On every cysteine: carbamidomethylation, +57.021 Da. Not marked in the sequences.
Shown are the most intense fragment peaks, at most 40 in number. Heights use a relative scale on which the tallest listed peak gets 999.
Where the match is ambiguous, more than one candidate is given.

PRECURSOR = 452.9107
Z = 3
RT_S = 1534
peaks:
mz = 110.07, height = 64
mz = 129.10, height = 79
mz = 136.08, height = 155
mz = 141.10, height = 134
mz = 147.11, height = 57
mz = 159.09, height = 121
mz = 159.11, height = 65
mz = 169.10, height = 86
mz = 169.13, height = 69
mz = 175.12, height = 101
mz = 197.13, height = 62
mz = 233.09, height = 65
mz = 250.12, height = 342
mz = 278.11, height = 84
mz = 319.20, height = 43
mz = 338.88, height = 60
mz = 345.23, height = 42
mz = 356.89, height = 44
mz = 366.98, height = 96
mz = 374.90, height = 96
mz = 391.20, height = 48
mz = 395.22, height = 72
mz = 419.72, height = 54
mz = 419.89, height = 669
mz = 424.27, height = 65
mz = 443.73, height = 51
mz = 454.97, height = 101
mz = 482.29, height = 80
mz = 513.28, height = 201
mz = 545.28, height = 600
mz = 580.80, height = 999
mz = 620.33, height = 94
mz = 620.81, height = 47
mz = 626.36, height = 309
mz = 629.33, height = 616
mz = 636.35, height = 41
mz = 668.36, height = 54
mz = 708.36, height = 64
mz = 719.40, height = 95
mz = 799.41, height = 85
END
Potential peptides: {"VPAWNAQRASTR": "90%"}
Chemical formula: C58H93N21O17
Calculated mass: 1355.7058 Da
Error: +3.3 ppm
Share of listed intensity explained: 58%
Organism: Homo sapiens
Ions assigned: [(580.80, "y10++"), (419.89, "y11+++"), (629.33, "y11++"), (545.28, "y9++"), (141.10, "int PA-CO"), (159.09, "imm W"), (175.12, "y1"), (169.10, "int PA"), (395.22, "y7++"), (169.13, "a2"), (197.13, "b2"), (443.73, "y8-NH3++"), (620.81, "y11-NH3++")]

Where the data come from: The biological source of the sample is Homo sapiens. Digestion: trypsin. Fragmentation used: HCD.